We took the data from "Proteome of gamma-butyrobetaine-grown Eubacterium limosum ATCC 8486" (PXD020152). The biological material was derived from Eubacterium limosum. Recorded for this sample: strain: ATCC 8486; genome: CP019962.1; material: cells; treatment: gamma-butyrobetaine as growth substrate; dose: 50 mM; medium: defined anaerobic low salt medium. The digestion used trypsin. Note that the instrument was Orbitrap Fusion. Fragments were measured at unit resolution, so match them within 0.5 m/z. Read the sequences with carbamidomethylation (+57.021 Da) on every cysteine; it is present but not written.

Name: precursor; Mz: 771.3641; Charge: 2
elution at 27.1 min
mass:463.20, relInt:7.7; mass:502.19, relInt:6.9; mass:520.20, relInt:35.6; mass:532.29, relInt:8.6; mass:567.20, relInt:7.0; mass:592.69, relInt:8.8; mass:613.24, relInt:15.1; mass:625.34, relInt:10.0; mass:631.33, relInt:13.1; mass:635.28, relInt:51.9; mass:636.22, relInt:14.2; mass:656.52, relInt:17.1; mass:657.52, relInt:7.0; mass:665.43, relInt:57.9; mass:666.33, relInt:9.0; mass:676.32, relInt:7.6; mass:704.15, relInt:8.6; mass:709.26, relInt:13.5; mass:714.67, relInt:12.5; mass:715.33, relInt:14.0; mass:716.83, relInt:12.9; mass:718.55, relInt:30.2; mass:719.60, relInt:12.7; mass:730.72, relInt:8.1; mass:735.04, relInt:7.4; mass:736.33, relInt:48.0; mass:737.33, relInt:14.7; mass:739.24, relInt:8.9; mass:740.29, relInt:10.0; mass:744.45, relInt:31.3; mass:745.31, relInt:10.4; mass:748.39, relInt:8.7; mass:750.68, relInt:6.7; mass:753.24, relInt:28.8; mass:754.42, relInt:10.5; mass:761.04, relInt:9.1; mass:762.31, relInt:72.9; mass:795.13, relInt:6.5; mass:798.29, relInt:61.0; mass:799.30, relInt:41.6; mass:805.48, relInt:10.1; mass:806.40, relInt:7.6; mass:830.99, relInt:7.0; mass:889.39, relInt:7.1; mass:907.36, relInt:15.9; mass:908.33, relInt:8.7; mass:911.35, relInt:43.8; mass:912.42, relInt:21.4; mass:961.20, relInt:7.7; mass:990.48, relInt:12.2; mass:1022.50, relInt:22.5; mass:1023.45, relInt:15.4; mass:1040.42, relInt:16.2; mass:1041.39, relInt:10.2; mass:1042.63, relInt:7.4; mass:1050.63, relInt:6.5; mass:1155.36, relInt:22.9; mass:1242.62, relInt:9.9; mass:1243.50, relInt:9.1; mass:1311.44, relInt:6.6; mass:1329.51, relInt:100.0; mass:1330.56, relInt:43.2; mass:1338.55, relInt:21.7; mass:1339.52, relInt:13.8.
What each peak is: 463.20 -> y4 | 520.20 -> y5 | 635.28 -> y6 | 798.29 -> y7 | 911.35 -> y8 | 1040.42 -> y9 | 1155.36 -> y10 | 1242.62 -> y11 | 1329.51 -> y12 | 665.43 -> y12^2 | 714.67 -> y13^2 | 631.33 -> b6 | 744.45 -> b7 | 907.36 -> b8 | 1022.50 -> b9 | 1338.55 -> b12 | 1311.44 -> y12-H2O | 613.24 -> b6-H2O | 889.39 -> b8-H2O | 762.31 -> precursor-H2O^2 | 636.22 -> y6 M+1 | 745.31 -> b7 M+1 | 908.33 -> b8 M+1 | 912.42 -> y8 M+1 | 1023.45 -> b9 M+1 | 1041.39 -> y9 M+1 | 1243.50 -> y11 M+1 | 1330.56 -> y12 M+1 | 1339.52 -> b12 M+1
Candidates:
  LVSSDELYDGCVGK (secure, 99%)
Monoisotopic mass: 1540.7079 Da
Error: +3.7 ppm
Matched intensity: 64%
Cleavages seen: 11 of 13
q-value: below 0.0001
Neutral mass: 1540.714 Da